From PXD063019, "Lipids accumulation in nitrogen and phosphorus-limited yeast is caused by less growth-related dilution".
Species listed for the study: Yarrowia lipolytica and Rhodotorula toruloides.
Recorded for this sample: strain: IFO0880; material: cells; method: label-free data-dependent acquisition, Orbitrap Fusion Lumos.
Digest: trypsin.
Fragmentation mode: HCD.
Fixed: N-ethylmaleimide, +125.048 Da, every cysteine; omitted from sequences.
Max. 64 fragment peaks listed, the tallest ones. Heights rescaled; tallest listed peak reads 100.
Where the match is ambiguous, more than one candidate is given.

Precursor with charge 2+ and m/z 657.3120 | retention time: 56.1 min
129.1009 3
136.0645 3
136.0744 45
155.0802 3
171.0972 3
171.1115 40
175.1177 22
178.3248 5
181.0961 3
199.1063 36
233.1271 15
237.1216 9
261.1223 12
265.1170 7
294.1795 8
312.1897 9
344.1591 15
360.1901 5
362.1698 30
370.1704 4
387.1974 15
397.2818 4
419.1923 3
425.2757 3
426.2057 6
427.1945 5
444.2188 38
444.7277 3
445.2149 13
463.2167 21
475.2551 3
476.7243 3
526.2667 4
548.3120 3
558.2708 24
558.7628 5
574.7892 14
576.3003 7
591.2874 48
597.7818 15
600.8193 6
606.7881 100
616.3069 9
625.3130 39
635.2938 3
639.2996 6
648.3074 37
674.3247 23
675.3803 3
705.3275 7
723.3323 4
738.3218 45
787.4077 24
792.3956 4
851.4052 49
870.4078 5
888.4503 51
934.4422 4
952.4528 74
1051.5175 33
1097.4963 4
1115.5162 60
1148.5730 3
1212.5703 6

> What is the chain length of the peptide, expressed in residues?
A total of 11 residues.

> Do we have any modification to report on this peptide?
Yes, it has oxidation on M6.

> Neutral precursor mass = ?
Applying (m/z − 1.00728) × 2 yields 1312.609 Da.

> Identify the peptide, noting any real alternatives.
TPYTLM[+15.9949]FGPDR
Estimated probability: 99%

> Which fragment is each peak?
y1 at 175.1177, y3 at 387.1974, y4 at 444.2188, y5 at 591.2874, y6 at 738.3218, y7 at 851.4052, y7 2+ at 426.2057, y8 at 952.4528, y9 at 1115.5162, y10 at 1212.5703, y10 2+ at 606.7881, b2 at 199.1063, b3 at 362.1698, b4 at 463.2167, b5 at 576.3003, b6 at 723.3323, b7 at 870.4078, y3-NH3 at 370.1704, y4-NH3 at 427.1945, y6-CH4SO at 674.3247, y7-CH4SO at 787.4077, y8-CH4SO at 888.4503, y8-H2O at 934.4422, y9-CH4SO at 1051.5175, y9-H2O at 1097.4963, y10-CH4SO at 1148.5730, y10-CH4SO 2+ at 574.7892, y10-H2O 2+ at 597.7818, b2-H2O at 181.0961, b3-H2O at 344.1591, b6-H2O at 705.3275, a2 at 171.1115, precursor-CH4SO 2+ at 625.3130, precursor-H2O 2+ at 648.3074, internal-GP at 155.0802, internal-PY-CO at 233.1271, internal-YT-CO at 237.1216, internal-PY at 261.1223, internal-YT at 265.1170, internal-PYTL at 475.2551, immonium Y at 136.0744

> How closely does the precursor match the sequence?
The m/z should be 657.3134 in theory, so the error is -2.1 ppm.

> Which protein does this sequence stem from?
Calnexin (Rt10032_c02g1008, A0A511K9H1, Rhodotorula toruloides), residues 148 to 158 (other genes whose proteins hold it: 2).